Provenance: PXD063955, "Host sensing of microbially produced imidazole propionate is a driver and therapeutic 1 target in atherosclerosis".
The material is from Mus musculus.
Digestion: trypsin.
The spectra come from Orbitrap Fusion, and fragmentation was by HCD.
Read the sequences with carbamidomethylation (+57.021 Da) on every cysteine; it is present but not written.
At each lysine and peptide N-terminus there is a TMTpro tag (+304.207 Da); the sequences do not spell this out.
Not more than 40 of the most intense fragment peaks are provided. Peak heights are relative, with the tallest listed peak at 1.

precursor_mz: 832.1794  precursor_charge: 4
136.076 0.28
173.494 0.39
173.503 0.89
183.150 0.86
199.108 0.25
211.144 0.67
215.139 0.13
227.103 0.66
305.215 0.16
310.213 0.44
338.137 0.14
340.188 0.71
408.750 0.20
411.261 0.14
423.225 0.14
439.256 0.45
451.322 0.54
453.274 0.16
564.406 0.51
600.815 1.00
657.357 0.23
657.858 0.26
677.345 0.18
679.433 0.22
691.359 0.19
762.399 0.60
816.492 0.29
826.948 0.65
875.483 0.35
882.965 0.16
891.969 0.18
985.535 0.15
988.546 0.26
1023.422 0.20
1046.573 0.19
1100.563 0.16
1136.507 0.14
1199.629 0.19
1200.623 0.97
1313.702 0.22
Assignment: EQEAILYNFSSTNPTQVNGVTIDEPVR - about even
Identified fragments: 136.076 [Imm-Y] | 305.215 [tag ion] | 691.359 [b3] | 762.399 [b4] | 875.483 [b5] | 985.535 [y9]